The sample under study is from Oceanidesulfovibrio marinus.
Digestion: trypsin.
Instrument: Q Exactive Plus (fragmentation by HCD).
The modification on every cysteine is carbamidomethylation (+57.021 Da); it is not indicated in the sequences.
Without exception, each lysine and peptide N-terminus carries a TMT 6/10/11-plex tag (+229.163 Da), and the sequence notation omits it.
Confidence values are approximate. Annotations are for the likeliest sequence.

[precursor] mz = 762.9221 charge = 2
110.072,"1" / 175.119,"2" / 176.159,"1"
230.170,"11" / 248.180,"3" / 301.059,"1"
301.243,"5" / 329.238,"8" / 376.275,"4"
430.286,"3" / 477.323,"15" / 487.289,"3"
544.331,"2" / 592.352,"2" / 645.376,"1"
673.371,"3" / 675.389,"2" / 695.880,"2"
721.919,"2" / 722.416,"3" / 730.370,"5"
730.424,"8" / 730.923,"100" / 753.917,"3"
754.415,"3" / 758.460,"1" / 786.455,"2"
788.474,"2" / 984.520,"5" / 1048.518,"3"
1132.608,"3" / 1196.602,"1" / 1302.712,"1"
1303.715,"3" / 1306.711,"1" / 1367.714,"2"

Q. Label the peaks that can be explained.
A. 376.275 is y1, 477.323 is y2, 592.352 is y3, 1196.602 is y8, 329.238 is b1, 430.286 is b2, 544.331 is b3, 673.371 is b4, 786.455 is b5, 1048.518 is b7, 675.389 is y4-64, 788.474 is y5-64, 1132.608 is y8-64, 984.520 is b7-64, 301.243 is a1, 645.376 is a4, 758.460 is a5, 730.923 is precursor-64^2, 753.917 is precursor-18^2, 230.170 is intact tag, 754.415 is precursor-18^2 M+1

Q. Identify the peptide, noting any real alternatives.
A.
1. VTNELM[Oxidation]DTK - 99%

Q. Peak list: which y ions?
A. y1, y2, y3 and y8.